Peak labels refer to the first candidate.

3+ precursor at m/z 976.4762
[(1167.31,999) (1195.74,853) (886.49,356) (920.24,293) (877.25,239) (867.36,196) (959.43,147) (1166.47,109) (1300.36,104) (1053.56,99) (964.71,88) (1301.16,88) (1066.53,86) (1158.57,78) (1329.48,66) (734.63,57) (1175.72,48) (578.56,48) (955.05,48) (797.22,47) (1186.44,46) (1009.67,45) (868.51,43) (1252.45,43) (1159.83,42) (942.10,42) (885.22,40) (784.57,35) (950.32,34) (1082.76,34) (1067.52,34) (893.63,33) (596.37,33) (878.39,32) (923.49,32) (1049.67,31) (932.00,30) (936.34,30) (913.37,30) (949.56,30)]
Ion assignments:
886.49: y30³⁺
920.24: y31³⁺
877.25: y19²⁺
867.36: y29³⁺
1166.47: y26²⁺
1300.36: y29²⁺
1053.56: y24²⁺
1175.72: b14
784.57: y8
596.37: b7
923.49: b21²⁺
Candidate: GLTGPIGP(+15.99)P(+15.99)GPAGAP(+15.99)GDKGEAGPSGP(+15.99)P(+15.99)GPTGAR [10%]; or GLTGPIGP(+15.99)P(+15.99)GPAGAP(+15.99)GDKGEAGPSGPP(+15.99)GP(+15.99)TGAR [10%]
Neutral mass: 2926.407 Da

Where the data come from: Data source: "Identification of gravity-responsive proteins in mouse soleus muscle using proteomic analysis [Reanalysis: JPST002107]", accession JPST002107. Species sampled: Mus musculus. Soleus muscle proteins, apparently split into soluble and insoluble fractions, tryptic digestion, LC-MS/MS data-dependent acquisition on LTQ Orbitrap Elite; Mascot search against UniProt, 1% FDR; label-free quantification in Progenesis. Sample conditions: strain: C57BL/6J; material: soleus muscle; treatment: hypergravity. Digestion was done with trypsin. Acquisition was done on LTQ Orbitrap Elite. Fragment tolerance: 0.5 m/z.